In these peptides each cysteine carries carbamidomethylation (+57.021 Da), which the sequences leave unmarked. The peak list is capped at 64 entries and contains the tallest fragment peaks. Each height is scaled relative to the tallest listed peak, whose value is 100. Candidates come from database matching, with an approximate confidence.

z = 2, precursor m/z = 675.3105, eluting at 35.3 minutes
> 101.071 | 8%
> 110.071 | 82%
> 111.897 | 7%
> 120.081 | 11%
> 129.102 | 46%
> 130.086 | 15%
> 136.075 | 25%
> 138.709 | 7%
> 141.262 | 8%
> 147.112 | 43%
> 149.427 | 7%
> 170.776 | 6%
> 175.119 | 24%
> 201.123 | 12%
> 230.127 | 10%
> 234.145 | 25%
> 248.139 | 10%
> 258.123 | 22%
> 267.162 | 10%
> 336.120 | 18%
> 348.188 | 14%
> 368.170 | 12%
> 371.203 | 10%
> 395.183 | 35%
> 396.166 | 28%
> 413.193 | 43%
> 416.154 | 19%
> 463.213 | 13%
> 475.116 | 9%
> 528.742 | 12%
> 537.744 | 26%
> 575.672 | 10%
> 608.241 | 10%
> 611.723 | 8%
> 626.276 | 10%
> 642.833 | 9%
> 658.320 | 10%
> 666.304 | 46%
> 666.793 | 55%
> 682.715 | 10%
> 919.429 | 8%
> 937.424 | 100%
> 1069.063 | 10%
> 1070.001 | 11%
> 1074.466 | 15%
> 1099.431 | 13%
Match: QFHPDVYDNSK
Confidence: 0.99
Modifications: none | Molecular formula: C60H84N16O20 | Bond coverage: 7 of 10 | Measured neutral mass: 1348.606 Da
Assigned peaks: 147.112 y1 | 234.145 y2 | 348.188 y3 | 463.213 y4 | 626.276 y5 | 937.424 y8 | 537.744 y9++ | 413.193 b3 | 129.102 y1-H2O | 130.086 y1-NH3 | 528.742 y9-H2O++ | 258.123 b2-H2O | 395.183 b3-H2O | 396.166 b3-NH3 | 608.241 b5-NH3 | 101.071 a1 | 248.139 a2 | 666.304 prec-H2O++ | 666.793 prec-NH3++ | 110.071 Imm-H | 120.081 Imm-F | 136.075 Imm-Y

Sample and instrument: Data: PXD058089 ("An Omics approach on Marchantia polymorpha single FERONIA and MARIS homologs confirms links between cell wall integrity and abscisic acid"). This one is from Marchantia polymorpha. Conditions of this sample: run type: fraction series; material: thallus with rhizoids; pooled conditions: Tak-1, Tak-2, Mpfer-1, Mpmri-1; extract: strong cation exchange fractionation; fraction: SCX fraction 7. The protease here was trypsin. Peptides were fragmented with HCD and the spectra were recorded on Q Exactive Plus.